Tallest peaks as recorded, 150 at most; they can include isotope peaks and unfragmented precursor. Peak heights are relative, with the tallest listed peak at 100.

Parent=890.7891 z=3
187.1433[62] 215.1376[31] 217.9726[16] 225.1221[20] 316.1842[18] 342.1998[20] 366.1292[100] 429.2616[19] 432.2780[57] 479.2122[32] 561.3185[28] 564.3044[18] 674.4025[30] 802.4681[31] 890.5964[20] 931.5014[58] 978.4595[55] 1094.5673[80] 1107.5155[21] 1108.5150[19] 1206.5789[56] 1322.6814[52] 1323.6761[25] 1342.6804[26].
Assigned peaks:
internal TL-CO	187.1433
internal TL	215.1376
b3	366.1292
y4	432.2780
b4	479.2122
y5	561.3185
y6	674.4025
y7	802.4681
y8	931.5014
y9	1094.5673
y11	1322.6814
y11 13C	1323.6761
Top hit: SDYILQNNSTLVDLYEQIESVVK (0.90)
Mods: none
Chemical formula: C118H188N28O42
Calculated monoisotopic mass: 2669.3436 Da
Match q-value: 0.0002
Observed mass: 2669.345 Da

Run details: organism=Saccharomyces cerevisiae. The proteins underwent trypsin digestion. The spectra were recorded on Q Exactive.